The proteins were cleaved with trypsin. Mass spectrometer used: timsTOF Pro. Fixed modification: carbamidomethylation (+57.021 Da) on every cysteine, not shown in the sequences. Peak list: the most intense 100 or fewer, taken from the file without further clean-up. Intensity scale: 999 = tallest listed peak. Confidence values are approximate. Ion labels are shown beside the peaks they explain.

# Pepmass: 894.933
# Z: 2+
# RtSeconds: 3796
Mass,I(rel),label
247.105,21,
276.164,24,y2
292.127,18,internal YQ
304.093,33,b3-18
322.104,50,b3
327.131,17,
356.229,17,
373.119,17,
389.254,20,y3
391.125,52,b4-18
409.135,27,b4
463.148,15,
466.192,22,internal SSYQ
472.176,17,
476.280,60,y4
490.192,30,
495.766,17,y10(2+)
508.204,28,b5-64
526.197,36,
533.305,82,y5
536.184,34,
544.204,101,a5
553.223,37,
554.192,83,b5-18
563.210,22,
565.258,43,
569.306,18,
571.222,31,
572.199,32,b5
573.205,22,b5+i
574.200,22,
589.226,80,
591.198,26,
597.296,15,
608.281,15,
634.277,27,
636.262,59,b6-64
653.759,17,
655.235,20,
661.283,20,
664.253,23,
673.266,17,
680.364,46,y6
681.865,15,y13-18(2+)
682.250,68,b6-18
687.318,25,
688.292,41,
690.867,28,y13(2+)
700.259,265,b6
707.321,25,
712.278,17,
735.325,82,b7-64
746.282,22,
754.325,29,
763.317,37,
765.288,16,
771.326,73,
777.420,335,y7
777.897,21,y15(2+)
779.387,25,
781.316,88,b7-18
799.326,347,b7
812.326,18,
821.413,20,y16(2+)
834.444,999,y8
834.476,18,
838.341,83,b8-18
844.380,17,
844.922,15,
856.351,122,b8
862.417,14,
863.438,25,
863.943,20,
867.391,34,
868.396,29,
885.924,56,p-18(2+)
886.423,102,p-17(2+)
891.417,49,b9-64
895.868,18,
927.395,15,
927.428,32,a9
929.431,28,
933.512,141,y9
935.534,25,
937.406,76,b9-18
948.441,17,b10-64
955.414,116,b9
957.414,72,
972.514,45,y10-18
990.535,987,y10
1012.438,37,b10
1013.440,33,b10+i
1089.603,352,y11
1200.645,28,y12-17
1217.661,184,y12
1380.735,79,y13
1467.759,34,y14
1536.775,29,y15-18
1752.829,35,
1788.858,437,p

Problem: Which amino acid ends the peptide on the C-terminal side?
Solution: Arginine, written R.

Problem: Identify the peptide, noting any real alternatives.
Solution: M(+15.99)SSSYQVGVGPFGSITR (0.99)

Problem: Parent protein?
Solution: Zona pellucida sperm-binding protein 4 (zp2.3, A0A8C7Q282, Oncorhynchus mykiss), residues 278 to 294; it is shared, with other genes numbering 5.

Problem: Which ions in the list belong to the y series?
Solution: y2, y3, y4, y5, y6, y7, y8, y9, y10, y11, y12, y13, y14, y15 and y16.